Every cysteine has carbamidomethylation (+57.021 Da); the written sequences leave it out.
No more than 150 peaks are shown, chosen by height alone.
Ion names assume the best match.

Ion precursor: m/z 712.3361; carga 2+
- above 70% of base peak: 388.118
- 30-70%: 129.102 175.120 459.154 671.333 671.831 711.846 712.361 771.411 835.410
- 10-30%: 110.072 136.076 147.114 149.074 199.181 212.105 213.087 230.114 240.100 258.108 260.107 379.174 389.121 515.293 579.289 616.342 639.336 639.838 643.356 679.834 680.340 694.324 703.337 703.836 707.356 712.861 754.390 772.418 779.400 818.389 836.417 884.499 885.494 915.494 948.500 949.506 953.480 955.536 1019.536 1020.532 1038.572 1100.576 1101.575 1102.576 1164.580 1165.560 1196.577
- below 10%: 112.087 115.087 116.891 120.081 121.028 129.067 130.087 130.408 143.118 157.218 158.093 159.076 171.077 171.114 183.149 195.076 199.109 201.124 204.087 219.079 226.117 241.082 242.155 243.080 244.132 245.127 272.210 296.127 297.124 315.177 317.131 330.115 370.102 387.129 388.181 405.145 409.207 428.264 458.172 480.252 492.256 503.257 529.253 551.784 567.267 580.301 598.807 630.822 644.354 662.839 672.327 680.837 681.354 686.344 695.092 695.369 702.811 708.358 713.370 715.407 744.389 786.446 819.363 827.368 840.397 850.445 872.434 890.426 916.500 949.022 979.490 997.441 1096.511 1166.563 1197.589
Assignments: 175.120 y_1 +R | 379.174 y_3 +GM[Oxidation] | 492.256 y_4 +L | 579.289 y_5 +S | 707.356 y_6 +Q | 835.410 y_7 +Q | 948.500 y_8 +I | 1019.536 y_9 +A | 258.108 b_2 +QE | 405.145 b_3 +M[Oxidation] | 158.093 y_1-NH3 | 315.177 y_3-CH4SO | 428.264 y_4-CH4SO | 515.293 y_5-CH4SO | 643.356 y_6-CH4SO | 771.411 y_7-CH4SO | 818.389 y_7-NH3 | 409.207 y_7-H2O 2+ | 884.499 y_8-CH4SO | 955.536 y_9-CH4SO | 1102.576 y_10-CH4SO | 240.100 b_2-H2O | 241.082 b_2-NH3 | 387.129 b_3-H2O | 388.118 b_3-NH3 | 458.172 b_4-H2O | 459.154 b_4-NH3 | 827.368 b_7-H2O | 230.114 a_2 | 680.340 precursor-CH4SO 2+ | 703.337 precursor-H2O 2+ | 112.087 immonium R-NH3 | 389.121 b_3-NH3 isotope | 644.354 y_6-CH4SO isotope | 680.837 precursor-CH4SO 2+ isotope | 703.836 precursor-H2O 2+ isotope | 708.358 y_6 isotope | 772.418 y_7-CH4SO isotope | 836.417 y_7 isotope | 949.506 y_8 isotope | 1020.532 y_9 isotope
Ranking: {"QEM[Oxidation]AIQQSLGM[Oxidation]R": "99%"}
Molecular formula: C56H98N18O21S2
Theoretical neutral mass: 1422.6595 Da
Mass error: -1.3 ppm
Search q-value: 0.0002
Protein match: Coiled-coil domain-containing protein 80 (CCDC80, Q76M96)
Residues: 901-912
Protein's organism: Homo sapiens

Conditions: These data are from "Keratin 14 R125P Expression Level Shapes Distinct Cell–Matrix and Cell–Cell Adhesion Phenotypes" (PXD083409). This sample is of Homo sapiens origin. Sample conditions: material: integrin adhesion complexes from keratinocytes; time: 72 h culture; extract: DTBP-crosslinked integrin adhesion complex isolation, in-gel trypsin digestion. Proteolytic enzyme: trypsin. The mass spectrometer was Q Exactive HF.